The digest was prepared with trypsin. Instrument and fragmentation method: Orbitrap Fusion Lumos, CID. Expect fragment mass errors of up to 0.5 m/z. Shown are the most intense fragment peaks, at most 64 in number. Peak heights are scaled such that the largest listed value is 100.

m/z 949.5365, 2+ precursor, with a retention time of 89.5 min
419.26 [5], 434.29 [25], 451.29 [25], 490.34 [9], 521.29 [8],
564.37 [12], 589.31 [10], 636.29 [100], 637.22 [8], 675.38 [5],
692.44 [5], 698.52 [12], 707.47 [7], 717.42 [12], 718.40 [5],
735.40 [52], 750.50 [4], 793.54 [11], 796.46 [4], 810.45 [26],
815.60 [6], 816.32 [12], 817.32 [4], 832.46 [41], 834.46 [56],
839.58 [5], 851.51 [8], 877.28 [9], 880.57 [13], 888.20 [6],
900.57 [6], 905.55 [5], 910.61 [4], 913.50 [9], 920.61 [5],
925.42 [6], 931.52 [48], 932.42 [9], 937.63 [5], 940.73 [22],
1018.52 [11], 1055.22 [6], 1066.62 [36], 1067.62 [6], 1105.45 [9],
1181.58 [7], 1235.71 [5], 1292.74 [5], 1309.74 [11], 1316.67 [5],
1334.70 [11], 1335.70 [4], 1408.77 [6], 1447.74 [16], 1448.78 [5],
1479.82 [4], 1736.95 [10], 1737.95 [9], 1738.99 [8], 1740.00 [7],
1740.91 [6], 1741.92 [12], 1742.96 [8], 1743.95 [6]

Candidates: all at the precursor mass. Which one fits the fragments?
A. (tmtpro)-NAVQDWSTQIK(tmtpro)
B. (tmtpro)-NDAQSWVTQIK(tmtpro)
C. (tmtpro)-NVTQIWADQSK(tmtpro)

(tmtpro)-NAVQDWSTQIK(tmtpro), labeled A. Matched b and y ions stand at 19 for A, 9 for B and 4 for C.

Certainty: high, 99%
Peak assignments: 451.29 y1, 564.37 y2, 692.44 y3, 793.54 y4, 880.57 y5, 1066.62 y6, 1181.58 y7, 1309.74 y8, 1408.77 y9, 1479.82 y10, 419.26 b1, 490.34 b2, 589.31 b3, 717.42 b4, 832.46 b5, 1018.52 b6, 1105.45 b7, 1334.70 b9, 1447.74 b10, 434.29 y1-NH3, 675.38 y3-NH3, 1292.74 y8-NH3, 1316.67 b9-H2O, 940.73 p-H2O^2, 718.40 b4 isotope, 1067.62 y6 isotope, 1335.70 b9 isotope, 1448.78 b10 isotope